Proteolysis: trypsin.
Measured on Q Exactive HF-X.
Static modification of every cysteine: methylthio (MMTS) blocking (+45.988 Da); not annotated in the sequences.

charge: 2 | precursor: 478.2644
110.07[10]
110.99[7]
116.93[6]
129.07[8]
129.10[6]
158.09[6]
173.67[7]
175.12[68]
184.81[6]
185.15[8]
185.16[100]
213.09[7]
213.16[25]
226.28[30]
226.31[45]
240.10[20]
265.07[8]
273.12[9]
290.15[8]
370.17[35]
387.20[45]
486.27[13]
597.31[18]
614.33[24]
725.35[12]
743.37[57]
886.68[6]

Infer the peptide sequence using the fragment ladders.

With m/z 478.2644 and charge 2+, the precursor has a neutral mass of 954.514 Da.

y fragments, read from the C-terminus, starting with one water and one proton (19.018):
y1 175.12: +156.10 = R
y2 290.15: +115.03 = D
y3 387.20: +97.05 = P
y4 486.27: +99.07 = V
y5 614.33: +128.06 = Q
y6 743.37: +129.04 = E
Gap between the last y ion and the whole peptide (MH+): 212.15 = a mass that would fit L/I + V

Combined: [gap 212.15]EQVPDR. These steps give only the mass of each gap.

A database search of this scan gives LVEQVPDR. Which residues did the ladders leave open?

212.15 = LV (calculated 212.152)
Total: 954.513 Da calculated, 954.514 Da from the precursor.

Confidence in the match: 0.99
Fragment matches: {"158.09": "y1-NH3", "175.12": "y1", "185.16": "a2", "213.09": "int PD", "213.16": "b2", "273.12": "y2-NH3", "290.15": "y2", "370.17": "y3-NH3", "387.20": "y3", "486.27": "y4", "614.33": "y5", "725.35": "y6-H2O", "743.37": "y6"}